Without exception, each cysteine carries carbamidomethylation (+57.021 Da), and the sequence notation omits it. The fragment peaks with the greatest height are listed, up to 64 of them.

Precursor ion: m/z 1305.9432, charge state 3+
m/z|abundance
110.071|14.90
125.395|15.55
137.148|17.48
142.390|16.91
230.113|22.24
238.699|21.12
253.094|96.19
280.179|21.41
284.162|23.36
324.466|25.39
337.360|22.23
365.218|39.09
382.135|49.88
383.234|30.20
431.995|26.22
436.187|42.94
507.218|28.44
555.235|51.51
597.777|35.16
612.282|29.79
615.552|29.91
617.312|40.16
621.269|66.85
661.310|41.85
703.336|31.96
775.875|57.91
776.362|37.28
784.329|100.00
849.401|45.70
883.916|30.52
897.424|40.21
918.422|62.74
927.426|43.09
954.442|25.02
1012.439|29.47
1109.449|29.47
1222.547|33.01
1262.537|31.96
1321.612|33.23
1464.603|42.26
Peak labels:
  436.187 y3
  507.218 y4
  621.269 y5
  784.329 y6
  897.424 y7
  1012.439 y8
  1262.537 y10
  1464.603 y12
  253.094 b2
  382.135 b3
  1109.449 b9
  555.235 b9(2+)
  1222.547 b10
  1321.612 b11
  661.310 b11(2+)
  775.875 b13(2+)
  849.401 b14(2+)
  703.336 b12-NH3(2+)
  883.916 b15-H2O(2+)
  927.426 b16-H2O(2+)
  230.113 int(TQ)
  284.162 int(SVP)
  110.071 immonium H
Best candidate: DHEKDAFEHIVTQFSSVPVSVVSDSYDIYNACEK
How sure: 0.90
Formula: C172H255N43O60S | Explained intensity: 67% | Protein match: Nicotinamide phosphoribosyltransferase (NAMPT, P43490) | Location: 256-289 | Organism: Homo sapiens | Measured neutral mass: 3914.808 Da | Order not fixed by the main ion series: D1-H2, K4-H9, T12-Q13, S15-V22, S23-D24, S25-Y26, C32-K34

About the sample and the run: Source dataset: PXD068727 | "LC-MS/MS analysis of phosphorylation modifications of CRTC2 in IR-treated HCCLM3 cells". Species: Homo sapiens. The sample: strain: HCCLM3; material: cells; treatment: ionizing irradiation; extract: CRTC2 pull-down, tryptic digest. Peptides were generated by digestion with trypsin. MS2 spectra: HCD, acquired on Orbitrap Eclipse.